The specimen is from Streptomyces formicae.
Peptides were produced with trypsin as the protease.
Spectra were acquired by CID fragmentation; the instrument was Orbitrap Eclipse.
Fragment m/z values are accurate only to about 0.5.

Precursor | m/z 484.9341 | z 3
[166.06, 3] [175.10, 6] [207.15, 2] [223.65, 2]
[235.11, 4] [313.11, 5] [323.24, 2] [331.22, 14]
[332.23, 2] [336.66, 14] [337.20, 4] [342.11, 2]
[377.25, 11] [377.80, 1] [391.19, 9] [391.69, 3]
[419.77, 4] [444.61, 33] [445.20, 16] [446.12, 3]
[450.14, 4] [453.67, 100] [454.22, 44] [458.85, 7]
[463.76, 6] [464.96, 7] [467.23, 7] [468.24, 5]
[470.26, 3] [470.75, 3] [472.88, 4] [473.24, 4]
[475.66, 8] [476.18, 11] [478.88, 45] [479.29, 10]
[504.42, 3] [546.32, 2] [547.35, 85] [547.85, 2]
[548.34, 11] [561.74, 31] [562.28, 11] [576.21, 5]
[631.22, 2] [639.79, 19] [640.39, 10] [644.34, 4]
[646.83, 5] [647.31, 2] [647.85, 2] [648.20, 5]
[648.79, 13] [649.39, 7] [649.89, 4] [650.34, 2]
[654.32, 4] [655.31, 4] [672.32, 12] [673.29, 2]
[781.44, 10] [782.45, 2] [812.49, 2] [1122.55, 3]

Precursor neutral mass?
1451.780 Da, i.e. (m/z − 1.00728) × 3.

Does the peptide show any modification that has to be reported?
Yes, the peptide bears a TMTpro tag on the N-terminus.

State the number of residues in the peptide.
Length: 9 residues.

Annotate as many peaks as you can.
y1 (175.10), y2-H2O (313.11), y2 (331.22), y5++ (336.66), b4++ (391.19), y7-NH3++ or y7-H2O++ (445.20), y7++ (453.67), precursor-H2O+++ (478.88), b6++ (504.42), b2 (547.35), b7++ (561.74), b8++ (639.79), b3 (644.34), y5-H2O (654.32), y5 (672.32), y5 M+1 (673.29), b4 (781.44), b4 M+1 (782.45), b7 (1122.55)

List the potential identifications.
(tmtpro)-LEPHPEDRR
P(correct): 99%

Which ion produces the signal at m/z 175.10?
You are looking at y1 at m/z 175.10, which corresponds to the last residue (R), charge 1+.

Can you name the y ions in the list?
y1, y2, y5 and y7.